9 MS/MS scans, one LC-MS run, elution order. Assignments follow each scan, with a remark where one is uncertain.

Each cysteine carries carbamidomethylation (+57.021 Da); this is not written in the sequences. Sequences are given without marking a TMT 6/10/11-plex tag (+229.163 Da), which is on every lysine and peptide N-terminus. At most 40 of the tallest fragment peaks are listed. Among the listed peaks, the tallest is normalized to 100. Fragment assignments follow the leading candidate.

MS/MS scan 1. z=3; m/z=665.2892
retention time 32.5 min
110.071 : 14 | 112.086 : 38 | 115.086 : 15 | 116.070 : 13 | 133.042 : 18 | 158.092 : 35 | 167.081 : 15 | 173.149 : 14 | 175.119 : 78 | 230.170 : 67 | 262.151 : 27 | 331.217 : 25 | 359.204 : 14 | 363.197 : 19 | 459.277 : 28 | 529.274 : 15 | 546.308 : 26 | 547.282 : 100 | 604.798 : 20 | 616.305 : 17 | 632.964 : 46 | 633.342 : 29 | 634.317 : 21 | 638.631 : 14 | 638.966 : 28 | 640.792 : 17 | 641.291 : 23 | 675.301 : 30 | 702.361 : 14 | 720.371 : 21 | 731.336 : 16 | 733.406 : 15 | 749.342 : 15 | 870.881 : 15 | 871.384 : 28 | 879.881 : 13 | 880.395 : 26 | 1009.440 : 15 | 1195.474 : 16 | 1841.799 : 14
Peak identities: 175.119 is y1 +R; 262.151 is y2 +S; 363.197 is y3 +T; 547.282 is y5 +PS; 331.217 is b1 +T; 459.277 is b2 +Q; 546.308 is b3 +S; 633.342 is b4 +S; 720.371 is b5 +S; 880.395 is b6 +C; 1009.440 is b7 +E; 640.792 is b9^2 +RD; 158.092 is y1-NH3; 731.336 is y7-H3PO4; 529.274 is b3-NH3; 616.305 is b4-NH3; 702.361 is b5-H2O; 675.301 is b10-H3PO4^2; 112.086 is Imm-R-NH3; 133.042 is Imm-C(cam); 230.170 is tag ion; 641.291 is b9^2+i
Top candidate: TQSSSCERDS[+79.9663]PSTSR - 99%

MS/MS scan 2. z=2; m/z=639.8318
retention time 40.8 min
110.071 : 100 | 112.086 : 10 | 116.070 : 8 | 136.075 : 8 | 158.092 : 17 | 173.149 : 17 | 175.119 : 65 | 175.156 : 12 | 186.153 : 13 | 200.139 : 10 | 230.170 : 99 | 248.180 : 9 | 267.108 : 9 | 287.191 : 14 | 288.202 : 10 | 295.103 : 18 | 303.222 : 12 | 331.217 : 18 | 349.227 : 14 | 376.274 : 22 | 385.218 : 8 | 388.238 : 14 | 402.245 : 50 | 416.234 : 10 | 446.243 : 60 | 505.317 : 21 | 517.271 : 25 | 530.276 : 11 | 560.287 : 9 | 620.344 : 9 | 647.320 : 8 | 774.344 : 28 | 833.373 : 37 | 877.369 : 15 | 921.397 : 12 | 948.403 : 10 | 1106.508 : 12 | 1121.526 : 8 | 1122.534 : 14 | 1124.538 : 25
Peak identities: 376.274 is y1 +K; 505.317 is y2 +E; 620.344 is y3 +D; 287.191 is b1 +G; 416.234 is b2 +E; 530.276 is b3 +N; 774.344 is b5 +ED; 388.238 is a2; 230.170 is tag ion
Top candidate: GENEDEK - 90%

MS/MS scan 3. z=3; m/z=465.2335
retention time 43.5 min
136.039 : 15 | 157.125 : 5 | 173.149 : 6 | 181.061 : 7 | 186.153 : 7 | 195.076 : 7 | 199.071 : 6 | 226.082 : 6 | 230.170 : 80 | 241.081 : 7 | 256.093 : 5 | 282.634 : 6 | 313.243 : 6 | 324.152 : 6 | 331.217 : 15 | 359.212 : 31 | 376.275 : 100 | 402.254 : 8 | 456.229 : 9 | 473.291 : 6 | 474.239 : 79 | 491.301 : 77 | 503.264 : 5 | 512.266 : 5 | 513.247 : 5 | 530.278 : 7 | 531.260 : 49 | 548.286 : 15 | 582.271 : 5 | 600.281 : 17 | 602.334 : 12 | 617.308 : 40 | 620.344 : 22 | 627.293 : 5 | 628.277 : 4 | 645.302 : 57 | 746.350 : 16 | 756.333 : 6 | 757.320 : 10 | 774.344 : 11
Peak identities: 376.275 is y1 +K; 491.301 is y2 +D; 620.344 is y3 +E; 359.212 is b1 +E; 474.239 is b2 +D; 531.260 is b3 +G; 645.302 is b4 +N; 774.344 is b5 +E; 473.291 is y2-H2O; 602.334 is y3-H2O; 456.229 is b2-H2O; 513.247 is b3-H2O; 627.293 is b4-H2O; 628.277 is b4-NH3; 756.333 is b5-H2O; 757.320 is b5-NH3; 331.217 is a1; 503.264 is a3; 617.308 is a4; 746.350 is a5; 230.170 is tag ion
Top candidate: EDGNEEDK - 99%

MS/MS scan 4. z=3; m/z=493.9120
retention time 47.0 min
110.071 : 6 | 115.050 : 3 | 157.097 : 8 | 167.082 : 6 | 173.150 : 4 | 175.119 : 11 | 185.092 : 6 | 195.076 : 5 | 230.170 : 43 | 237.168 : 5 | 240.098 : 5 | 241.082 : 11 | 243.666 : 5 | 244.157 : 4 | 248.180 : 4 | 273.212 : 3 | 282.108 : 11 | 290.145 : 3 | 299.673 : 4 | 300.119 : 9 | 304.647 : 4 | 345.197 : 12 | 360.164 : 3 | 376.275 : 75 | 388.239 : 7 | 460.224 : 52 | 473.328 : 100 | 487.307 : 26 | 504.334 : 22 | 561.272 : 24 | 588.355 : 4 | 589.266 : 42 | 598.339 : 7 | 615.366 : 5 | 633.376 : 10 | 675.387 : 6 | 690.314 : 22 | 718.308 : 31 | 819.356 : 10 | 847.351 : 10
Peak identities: 376.275 is y1 +K; 504.334 is y2 +Q; 633.376 is y3 +E; 345.197 is b1 +D; 460.224 is b2 +D; 589.266 is b3 +E; 718.308 is b4 +E; 847.351 is b5 +E; 487.307 is y2-NH3; 244.157 is y2-NH3^2; 615.366 is y3-H2O; 561.272 is a3; 690.314 is a4; 819.356 is a5; 230.170 is tag ion
Top candidate: DDEEEEQK - 99%

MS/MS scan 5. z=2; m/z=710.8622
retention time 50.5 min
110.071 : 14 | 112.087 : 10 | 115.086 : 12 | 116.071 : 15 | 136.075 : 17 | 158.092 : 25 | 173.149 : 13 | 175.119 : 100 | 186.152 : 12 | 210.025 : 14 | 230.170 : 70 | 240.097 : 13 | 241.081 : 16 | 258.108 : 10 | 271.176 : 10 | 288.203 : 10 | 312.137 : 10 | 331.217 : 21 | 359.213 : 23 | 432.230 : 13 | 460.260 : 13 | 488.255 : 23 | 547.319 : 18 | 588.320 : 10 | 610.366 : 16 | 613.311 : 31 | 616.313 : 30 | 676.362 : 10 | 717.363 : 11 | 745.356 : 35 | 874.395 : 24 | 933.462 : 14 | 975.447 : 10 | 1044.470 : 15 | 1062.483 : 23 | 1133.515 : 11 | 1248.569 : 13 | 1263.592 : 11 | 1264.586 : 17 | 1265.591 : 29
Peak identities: 175.119 is y1 +R; 288.203 is y2 +I; 547.319 is y5 +TSA; 676.362 is y6 +E; 933.462 is y8 +QE; 359.213 is b1 +E; 488.255 is b2 +E; 616.313 is b3 +Q; 745.356 is b4 +E; 874.395 is b5 +E; 975.447 is b6 +T; 1062.483 is b7 +S; 1133.515 is b8 +A; 158.092 is y1-NH3; 271.176 is y2-NH3; 1044.470 is b7-H2O; 331.217 is a1; 460.260 is a2; 588.320 is a3; 717.363 is a4; 240.097 is int EQ-H2O; 258.108 is int EQ; 112.087 is Imm-R-NH3; 230.170 is tag ion
Top candidate: EEQEETSAIR - 99%

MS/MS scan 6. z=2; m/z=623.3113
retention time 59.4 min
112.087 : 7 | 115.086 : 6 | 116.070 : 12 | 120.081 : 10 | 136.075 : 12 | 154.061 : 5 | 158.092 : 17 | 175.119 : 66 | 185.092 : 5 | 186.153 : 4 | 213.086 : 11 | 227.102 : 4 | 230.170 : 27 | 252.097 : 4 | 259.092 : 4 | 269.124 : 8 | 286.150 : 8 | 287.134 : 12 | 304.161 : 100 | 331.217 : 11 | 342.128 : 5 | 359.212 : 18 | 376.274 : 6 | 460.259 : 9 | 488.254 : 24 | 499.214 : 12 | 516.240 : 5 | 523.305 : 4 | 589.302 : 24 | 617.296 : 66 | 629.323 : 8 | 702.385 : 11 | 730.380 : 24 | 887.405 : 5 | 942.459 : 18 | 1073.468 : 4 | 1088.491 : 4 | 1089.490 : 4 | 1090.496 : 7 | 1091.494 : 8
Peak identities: 175.119 is y1 +R; 304.161 is y2 +E; 516.240 is y4 +PD; 629.323 is y5 +L; 887.405 is y7 +EE; 359.212 is b1 +E; 488.254 is b2 +E; 617.296 is b3 +E; 730.380 is b4 +L; 942.459 is b6 +PD; 158.092 is y1-NH3; 286.150 is y2-H2O; 287.134 is y2-NH3; 499.214 is y4-NH3; 331.217 is a1; 460.259 is a2; 589.302 is a3; 702.385 is a4; 185.092 is int PD-CO; 213.086 is int PD; 259.092 is int EE; 342.128 is int PDE; 112.087 is Imm-R-NH3; 230.170 is tag ion
Top candidate: EEELPDER - 99%

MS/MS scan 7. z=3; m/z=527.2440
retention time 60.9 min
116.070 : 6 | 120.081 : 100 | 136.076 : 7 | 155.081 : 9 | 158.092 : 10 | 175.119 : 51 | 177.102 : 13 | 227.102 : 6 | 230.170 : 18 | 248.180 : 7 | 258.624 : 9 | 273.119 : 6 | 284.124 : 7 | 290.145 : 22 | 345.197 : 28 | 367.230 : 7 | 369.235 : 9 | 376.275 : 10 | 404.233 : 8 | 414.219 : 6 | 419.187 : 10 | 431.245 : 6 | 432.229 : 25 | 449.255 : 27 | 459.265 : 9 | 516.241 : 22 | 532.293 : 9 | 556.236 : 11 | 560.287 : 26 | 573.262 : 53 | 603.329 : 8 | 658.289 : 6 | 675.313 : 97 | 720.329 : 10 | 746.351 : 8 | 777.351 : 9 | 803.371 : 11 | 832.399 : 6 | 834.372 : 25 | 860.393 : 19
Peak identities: 175.119 is y1 +R; 290.145 is y2 +D; 419.187 is y3 +E; 516.241 is y4 +P; 258.624 is y4^2; 573.262 is y5 +G; 720.329 is y6 +F; 777.351 is y7 +G; 834.372 is y8 +G; 345.197 is b1 +D; 432.229 is b2 +S; 560.287 is b3 +Q; 675.313 is b4 +D; 746.351 is b5 +A; 803.371 is b6 +G; 860.393 is b7 +G; 158.092 is y1-NH3; 273.119 is y2-NH3; 556.236 is y5-NH3; 414.219 is b2-H2O; 658.289 is b4-NH3; 404.233 is a2; 532.293 is a3; 832.399 is a7; 155.081 is int GP; 227.102 is int PE; 284.124 is int GPE; 120.081 is Imm-F; 230.170 is tag ion
Top candidate: DSQDAGGFGPEDR - 99%

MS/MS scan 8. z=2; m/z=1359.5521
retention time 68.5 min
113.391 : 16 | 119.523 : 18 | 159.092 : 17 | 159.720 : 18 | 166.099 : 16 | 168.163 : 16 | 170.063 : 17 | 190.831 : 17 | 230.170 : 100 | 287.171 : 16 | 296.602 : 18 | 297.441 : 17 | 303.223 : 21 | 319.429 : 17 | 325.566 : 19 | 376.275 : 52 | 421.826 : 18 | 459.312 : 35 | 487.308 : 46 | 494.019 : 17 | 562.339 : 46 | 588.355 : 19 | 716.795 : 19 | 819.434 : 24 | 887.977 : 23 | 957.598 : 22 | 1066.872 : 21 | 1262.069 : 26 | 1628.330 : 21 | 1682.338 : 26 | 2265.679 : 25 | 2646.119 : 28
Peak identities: 376.275 is y1 +K; 562.339 is y3 +GE; 819.434 is y5 +QE; 487.308 is b3 +TGV; 588.355 is b4 +T; 303.223 is a1; 459.312 is a3; 230.170 is tag ion
Top candidate: TGVTS[+79.9663]TSDS[+79.9663]EEEGDDQEGEK - 20% or TGVTS[+79.9663]TS[+79.9663]DSEEEGDDQEGEK - 20% or TGVTS[+79.9663]T[+79.9663]SDSEEEGDDQEGEK - 15% or TGVTSTS[+79.9663]DS[+79.9663]EEEGDDQEGEK - 10%
Too few site-determining ions to place the modification firmly.

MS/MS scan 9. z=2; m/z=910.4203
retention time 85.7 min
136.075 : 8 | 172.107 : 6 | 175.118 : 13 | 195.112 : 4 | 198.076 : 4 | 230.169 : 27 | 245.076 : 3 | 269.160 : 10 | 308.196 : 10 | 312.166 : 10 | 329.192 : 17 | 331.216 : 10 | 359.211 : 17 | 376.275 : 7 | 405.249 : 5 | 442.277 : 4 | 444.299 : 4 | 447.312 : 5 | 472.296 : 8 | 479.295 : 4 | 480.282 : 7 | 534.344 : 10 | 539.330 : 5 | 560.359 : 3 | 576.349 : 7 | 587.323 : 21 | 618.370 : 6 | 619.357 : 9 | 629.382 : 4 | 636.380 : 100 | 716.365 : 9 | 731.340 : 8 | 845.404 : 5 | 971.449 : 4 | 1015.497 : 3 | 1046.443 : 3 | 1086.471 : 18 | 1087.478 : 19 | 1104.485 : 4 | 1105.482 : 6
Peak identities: 175.118 is y1 +R; 329.192 is y3 +PG; 442.277 is y4 +L; 539.330 is y5 +P; 636.380 is y6 +P; 359.211 is b1 +E; 472.296 is b2 +L; 587.323 is b3 +D; 716.365 is b4 +E; 845.404 is b5 +E; 312.166 is y3-NH3; 619.357 is y6-NH3; 971.449 is b7-H3PO4; 1086.471 is b8-H3PO4; 331.216 is a1; 444.299 is a2; 195.112 is int PP; 245.076 is int DE; 308.196 is int PPL; 405.249 is int PPLP; 230.169 is tag ion; 1087.478 is b8-H3PO4+i
Top candidate: ELDEEGS[+79.9663]DPPLPGR - 99%

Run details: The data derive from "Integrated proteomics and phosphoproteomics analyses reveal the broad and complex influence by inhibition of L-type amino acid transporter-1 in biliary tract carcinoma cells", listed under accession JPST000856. The sample was sourced from Homo sapiens. Sample details: strain: KKU-055; material: biliary tract cancer cells; extract: whole proteome. Digestion: trypsin. Measurements were performed with Q Exactive as the instrument.